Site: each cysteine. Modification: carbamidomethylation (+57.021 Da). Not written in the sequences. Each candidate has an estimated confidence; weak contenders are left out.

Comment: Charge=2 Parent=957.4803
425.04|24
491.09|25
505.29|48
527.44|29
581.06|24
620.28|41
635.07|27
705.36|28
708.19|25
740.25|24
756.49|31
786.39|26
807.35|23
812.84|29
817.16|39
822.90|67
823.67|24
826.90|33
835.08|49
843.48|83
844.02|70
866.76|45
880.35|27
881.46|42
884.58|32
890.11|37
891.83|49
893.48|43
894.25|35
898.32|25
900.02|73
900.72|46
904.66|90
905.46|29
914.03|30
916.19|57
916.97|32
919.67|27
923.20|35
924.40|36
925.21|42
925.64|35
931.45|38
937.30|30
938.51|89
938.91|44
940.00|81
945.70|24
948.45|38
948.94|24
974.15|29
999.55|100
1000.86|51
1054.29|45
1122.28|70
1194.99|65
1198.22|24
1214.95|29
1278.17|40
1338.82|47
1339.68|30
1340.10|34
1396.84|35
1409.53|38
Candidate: GVICSSAGNHAQGVALSASK
Estimated confidence: 0.90
Other contenders: none
Modifications: only the fixed ones
Chemical formula: C78H132N26O28S
Calculated mass: 1912.9425 Da
Mass error: +1.8 ppm
Cleavages seen: 4 of 19
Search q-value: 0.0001
Order not fixed by the main ion series: G1-I3, C4-H10, Q12-A15, L16-K20
Peak labels:
- y5, 505.29
- y13++ or b13++, 620.28
- b15++, 705.36
- y17++, 822.90
- y10, 931.45
- prec-H2O++, 948.45
- b11, 1054.29
- b15, 1409.53

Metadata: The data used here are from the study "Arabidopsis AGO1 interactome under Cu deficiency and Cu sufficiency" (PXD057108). Sampled organism(s): Arabidopsis thaliana. Sample details: strain: Col-0; material: seedlings; time: 12 days growth; extract: Strep-Tactin affinity purification of TST-AGO1 complexes. Digestion: trypsin. The peptide ions were fragmented by CID; the mass spectrometer was Orbitrap Fusion. The fragment scans are low resolution (about ±0.5 m/z).